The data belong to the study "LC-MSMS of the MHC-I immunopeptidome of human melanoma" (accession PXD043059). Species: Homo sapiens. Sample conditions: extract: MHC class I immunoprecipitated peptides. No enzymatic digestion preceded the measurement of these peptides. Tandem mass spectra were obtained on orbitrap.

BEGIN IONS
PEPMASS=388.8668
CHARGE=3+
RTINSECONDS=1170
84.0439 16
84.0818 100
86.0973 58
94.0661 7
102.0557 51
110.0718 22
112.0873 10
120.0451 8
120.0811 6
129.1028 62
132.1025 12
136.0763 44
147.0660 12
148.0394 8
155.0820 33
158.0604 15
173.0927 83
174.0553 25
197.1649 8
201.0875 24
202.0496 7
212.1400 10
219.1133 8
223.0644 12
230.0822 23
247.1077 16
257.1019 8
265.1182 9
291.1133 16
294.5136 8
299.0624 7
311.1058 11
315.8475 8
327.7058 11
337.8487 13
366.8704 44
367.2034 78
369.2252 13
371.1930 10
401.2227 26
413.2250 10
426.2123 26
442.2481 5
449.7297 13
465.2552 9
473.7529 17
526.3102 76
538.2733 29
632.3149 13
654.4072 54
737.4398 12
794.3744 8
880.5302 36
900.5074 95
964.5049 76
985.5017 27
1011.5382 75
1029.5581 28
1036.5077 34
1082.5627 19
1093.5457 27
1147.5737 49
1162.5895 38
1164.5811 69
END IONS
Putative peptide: AEYM[Oxidation]KHTRL
Posterior probability: 0.99
Could also be: none
Modifications: oxidation on M4 | Calculated monoisotopic mass: 1163.5757 Da | Share of listed intensity explained: 52% | Bond coverage: 6 of 8 | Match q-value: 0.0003 | Protein: Protein flightless-1 homolog (FLII, Q13045) | Residues: 1158-1166 | Observed mass: 1163.579 Da | Order not shown by the fragments: H6-R8
Ions assigned: 84.0439 Imm-E-H2O; 84.0818 Imm-K-NH3; 86.0973 Imm-L/I; 102.0557 Imm-E; 110.0718 Imm-H; 112.0873 Imm-R-NH3; 132.1025 y1; 136.0763 Imm-Y; 173.0927 a2; 201.0875 b2; 327.7058 y5²⁺; 369.2252 y6-CH4SO²⁺; 401.2227 y6²⁺; 473.7529 y7-H2O²⁺; 526.3102 y4; 538.2733 y8-H2O²⁺; 654.4072 y5; 737.4398 y6-CH4SO; 900.5074 y7-CH4SO; 964.5049 y7; 1093.5457 y8; 1164.5811 parent